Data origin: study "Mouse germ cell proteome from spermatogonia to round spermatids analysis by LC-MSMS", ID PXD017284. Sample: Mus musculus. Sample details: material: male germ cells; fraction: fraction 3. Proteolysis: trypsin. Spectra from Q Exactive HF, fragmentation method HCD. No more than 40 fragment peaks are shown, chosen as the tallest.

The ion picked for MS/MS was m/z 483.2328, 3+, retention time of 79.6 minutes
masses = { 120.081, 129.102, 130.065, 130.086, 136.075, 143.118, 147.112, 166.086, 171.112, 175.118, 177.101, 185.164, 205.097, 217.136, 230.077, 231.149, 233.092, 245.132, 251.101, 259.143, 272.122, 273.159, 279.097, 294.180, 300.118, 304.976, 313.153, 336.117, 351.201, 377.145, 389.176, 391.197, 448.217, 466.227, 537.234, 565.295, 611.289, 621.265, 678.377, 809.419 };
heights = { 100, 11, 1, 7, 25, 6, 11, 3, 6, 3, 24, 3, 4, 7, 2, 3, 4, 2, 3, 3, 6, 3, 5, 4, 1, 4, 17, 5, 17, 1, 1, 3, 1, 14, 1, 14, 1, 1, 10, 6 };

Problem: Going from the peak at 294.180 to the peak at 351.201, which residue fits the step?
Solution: Observed 57.021, residue mass 57.021, matched to glycine (G).

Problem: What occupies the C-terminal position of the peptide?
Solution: The residue is lysine (K).

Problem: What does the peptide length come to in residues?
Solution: The peptide has 13 residues.

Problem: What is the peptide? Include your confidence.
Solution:
- GFYDGVMLVDGFK (0.99)

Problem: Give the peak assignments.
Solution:
147.112  y(1)
294.180  y(2)
351.201  y(3)
466.227  y(4)
565.295  y(5)
678.377  y(6)
809.419  y(7)
205.097  b(2)
129.102  y(1)-H2O
130.086  y(1)-NH3
448.217  y(4)-H2O
621.265  b(6)-H2O
177.101  a(2)
217.136  internal ML-CO
245.132  internal ML
251.101  internal YD-CO
272.122  internal DGV
279.097  internal YD
336.117  internal YDG
120.081  imm. F
136.075  imm. Y

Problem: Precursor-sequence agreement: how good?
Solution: Error in ppm: -6.0 (calculated m/z 483.2357).

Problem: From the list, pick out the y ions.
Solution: y1, y2, y3, y4, y5, y6 and y7.